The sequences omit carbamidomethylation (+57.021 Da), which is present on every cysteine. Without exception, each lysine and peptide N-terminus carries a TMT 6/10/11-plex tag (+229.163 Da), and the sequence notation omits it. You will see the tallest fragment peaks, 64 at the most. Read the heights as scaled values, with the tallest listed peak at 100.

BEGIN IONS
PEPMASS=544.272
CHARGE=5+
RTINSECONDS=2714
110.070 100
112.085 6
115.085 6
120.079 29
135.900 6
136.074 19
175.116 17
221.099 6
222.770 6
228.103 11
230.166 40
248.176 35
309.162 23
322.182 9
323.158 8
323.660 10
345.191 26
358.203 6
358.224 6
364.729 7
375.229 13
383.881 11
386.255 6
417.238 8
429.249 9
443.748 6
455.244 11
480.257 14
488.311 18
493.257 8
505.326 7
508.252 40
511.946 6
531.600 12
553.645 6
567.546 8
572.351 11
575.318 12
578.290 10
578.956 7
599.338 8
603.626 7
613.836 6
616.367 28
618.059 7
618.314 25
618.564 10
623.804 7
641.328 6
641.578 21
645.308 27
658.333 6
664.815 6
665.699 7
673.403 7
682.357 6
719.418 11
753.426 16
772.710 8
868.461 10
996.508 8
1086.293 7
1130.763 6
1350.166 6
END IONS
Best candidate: DYHFKVDNDENEHQLSLR
P(correct): 99%
Modified residues: only the fixed ones
Elemental formula: C113[13C]8H183N31[15N]2O38
Explained intensity: 60%
Backbone bonds with an ion: 13 of 17
Source protein: Nucleophosmin (Npm1, Q61937)
Protein positions: 28-45
Species: Mus musculus
Precursor neutral mass: 2716.324 Da
Order not fixed by the main ion series: F4-K5, V6-D7, N11-E12, S16-L17
Explained peaks: immonium H (110.070), whole tag (230.166), b2+ (508.252), immonium F (120.079), y5+ (616.367), b3+ (645.308), b1+ (345.191), immonium Y (136.074), y4+ (488.311), y1+ (175.116), y6+ (753.426), a2+ (480.257), y3+ (375.229), b9+++ (531.600), b5++ (575.318), internal KVD (572.351), internal FKVD (719.418), b7+++ (455.244), b5+++ (383.881), b3++ (323.158), b8+++ (493.257), y5-NH3+ (599.338), y8+ (996.508), internal FK (505.326), y3-NH3+ (358.203), b7++ (682.357), immonium R-NH3 (112.085)

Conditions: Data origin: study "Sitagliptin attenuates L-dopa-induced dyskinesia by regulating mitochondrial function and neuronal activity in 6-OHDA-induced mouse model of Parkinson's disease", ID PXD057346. Taxonomy: Mus musculus. The sample: run type: fraction series; material: striatum; mixed conditions: vehicle + L-dopa and sitagliptin + L-dopa; fraction: fraction 11. The digest was prepared with trypsin. Tandem mass spectra were obtained on Orbitrap Exploris 240 by means of HCD fragmentation.